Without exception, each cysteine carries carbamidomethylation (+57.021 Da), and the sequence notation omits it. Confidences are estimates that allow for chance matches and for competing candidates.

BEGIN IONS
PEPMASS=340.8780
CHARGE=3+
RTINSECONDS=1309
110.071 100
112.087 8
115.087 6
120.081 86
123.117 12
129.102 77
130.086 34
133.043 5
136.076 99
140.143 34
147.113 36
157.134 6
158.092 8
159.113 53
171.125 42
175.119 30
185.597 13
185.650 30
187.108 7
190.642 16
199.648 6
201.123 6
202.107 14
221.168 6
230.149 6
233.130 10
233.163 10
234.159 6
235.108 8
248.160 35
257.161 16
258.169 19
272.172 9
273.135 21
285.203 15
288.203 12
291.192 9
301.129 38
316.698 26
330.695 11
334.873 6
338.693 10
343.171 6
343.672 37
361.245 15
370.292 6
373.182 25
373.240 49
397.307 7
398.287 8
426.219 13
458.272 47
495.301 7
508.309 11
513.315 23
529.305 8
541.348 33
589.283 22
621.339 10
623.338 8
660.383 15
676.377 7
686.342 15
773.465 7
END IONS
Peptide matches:
1) RKIDFLTK, probability 99%
Molecular formula: C47H81N13O12; Explained intensity: 33%; Bond coverage: 6 of 7; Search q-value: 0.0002; Order not shown by the fragments: R1-K2
Ion assignments:
147.113  y1
248.160  y2
361.245  y3
508.309  y4
623.338  y5
285.203  b2
398.287  b3
199.648  b3^2
513.315  b4
257.161  b4^2
660.383  b5
330.695  b5^2
773.465  b6
129.102  y1-H2O
130.086  y1-NH3
230.149  y2-H2O
190.642  b3-H2O^2
495.301  b4-H2O
370.292  a3
334.873  p-H2O^3
112.087  immonium R-NH3
120.081  immonium F

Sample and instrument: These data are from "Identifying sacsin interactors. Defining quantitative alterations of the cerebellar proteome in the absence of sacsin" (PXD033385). Species in the dataset: Homo sapiens and Mus musculus. The sample: strain: C57BL/6; material: cerebellum; genotype: Sacs knockout; extract: whole tissue lysate (8 M urea); method: Orbitrap Exploris 480. The protein sample was treated with trypsin for digestion. MS/MS fragmentation: HCD.